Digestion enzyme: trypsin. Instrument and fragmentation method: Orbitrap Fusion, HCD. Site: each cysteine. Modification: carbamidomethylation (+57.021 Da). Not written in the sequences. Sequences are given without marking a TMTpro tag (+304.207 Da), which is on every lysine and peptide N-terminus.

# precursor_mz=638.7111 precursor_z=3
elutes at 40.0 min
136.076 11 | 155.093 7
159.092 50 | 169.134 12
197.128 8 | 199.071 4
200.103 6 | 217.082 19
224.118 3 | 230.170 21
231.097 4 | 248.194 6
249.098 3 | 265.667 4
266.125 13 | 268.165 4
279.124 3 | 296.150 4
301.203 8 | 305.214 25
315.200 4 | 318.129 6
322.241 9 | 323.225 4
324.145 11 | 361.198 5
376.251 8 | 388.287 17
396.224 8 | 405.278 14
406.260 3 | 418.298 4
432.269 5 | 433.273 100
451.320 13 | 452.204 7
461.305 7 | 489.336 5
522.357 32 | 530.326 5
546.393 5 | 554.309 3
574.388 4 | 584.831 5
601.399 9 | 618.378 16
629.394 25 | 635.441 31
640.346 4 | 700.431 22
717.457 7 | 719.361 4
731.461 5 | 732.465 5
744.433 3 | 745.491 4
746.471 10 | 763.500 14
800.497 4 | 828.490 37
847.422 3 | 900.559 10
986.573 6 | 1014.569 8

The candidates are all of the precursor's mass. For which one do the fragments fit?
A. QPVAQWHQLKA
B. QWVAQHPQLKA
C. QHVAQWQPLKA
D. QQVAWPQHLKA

Best fit: A
How many b and y ions does each candidate match? 11 for A, 5 for B, 4 for C and 6 for D.

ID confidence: 99%
Annotation: immonium W 159.092, internal-PV-28 169.134, internal-PV 197.128, internal-AQ 200.103, internal-HQ 266.125, internal-PVA 268.165, internal-WH-28 296.150, cleaved tag 305.214, internal-WH 324.145, internal-PVAQ 396.224, a1 405.278, b1 433.273, internal-QWH 452.204, y2 522.357, b2 530.326, internal-LK 546.393, a3 601.399, b3 629.394, y3 635.441, b8^2 640.346, b4 700.431, internal-PVAQWH 719.361, y4-18 745.491, y4-17 746.471, y4 763.500, a5 800.497, b5 828.490, y5 900.559, a6 986.573, b6 1014.569